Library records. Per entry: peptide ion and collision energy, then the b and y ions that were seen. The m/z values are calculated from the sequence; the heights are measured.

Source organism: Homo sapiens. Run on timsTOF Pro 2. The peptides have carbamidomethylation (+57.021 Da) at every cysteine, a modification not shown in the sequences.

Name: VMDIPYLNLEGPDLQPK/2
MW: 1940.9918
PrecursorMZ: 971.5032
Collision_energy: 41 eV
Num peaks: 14
346.14 100 b3+
459.23 89 b4+
556.28 69 b5+
697.39 71 y6+
719.34 55 b6+
754.41 41 y7+
832.43 49 b7+
883.45 31 y8+
946.47 32 b8+
1110.58 39 y10+
1223.66 42 y11+
1386.73 8 y12+
1483.78 31 y13+
1698.84 20 b15+

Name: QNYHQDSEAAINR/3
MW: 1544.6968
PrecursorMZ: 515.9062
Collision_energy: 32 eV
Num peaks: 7
289.16 73 y2+
402.25 22 y3+
473.28 50 y4+
543.23 46 b4+
544.32 100 y5+
760.39 36 y7+
1003.48 19 y9+

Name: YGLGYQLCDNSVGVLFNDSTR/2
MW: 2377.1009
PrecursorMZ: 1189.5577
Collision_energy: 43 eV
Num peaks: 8
592.27 100 y5+
739.34 28 y6+
795.40 38 b7+
852.42 59 y7+
1008.51 63 y9+
1070.46 47 b9+
1184.50 75 b10+
1194.61 13 y11+

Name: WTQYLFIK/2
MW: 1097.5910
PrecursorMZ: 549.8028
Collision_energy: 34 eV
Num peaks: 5
407.27 68 y3+
520.35 66 y4+
683.41 100 y5+
811.47 100 y6+
912.52 93 y7+

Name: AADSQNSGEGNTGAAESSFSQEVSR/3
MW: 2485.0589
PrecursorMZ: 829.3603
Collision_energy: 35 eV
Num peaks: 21
361.22 100 y3+
473.20 36 b5+
490.26 29 y4+
587.24 34 b6+
618.32 46 y5+
674.27 15 b7+
677.82 13 y13++
705.35 52 y6+
731.30 56 b8+
813.87 35 y16++
852.42 30 y7+
860.34 10 b9+
878.39 53 y17++
906.90 48 y18++
939.45 26 y8+
1007.44 58 y20++
1026.49 17 y9+
1155.53 6 y10+
1172.50 46 y23++
1226.56 42 y11+
1260.51 26 b14+

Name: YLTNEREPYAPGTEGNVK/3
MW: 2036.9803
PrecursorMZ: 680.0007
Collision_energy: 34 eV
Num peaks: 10
378.20 34 b3+
401.21 95 y8++
647.34 41 y6+
704.36 50 y7+
801.41 100 y8+
830.90 43 y15++
881.42 52 y16++
906.43 45 b7+
1166.55 21 b9+
1237.58 18 b10+

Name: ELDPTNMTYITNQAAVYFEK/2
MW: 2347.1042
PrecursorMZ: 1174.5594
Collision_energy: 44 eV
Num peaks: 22
276.16 25 y2+
423.22 62 y3+
455.21 30 b4+
556.26 26 b5+
586.29 100 y4+
670.30 60 b6+
685.36 17 y5+
756.39 35 y6+
801.34 45 b7+
827.43 25 y7+
902.39 24 b8+
955.49 32 y8+
1065.46 4 b9+
1069.53 22 y9+
1170.58 39 y10+
1178.54 23 b10+
1279.59 31 b11+
1283.66 20 y11+
1446.73 16 y12+
1521.69 27 b13+
1547.77 16 y13+
1663.76 15 b15+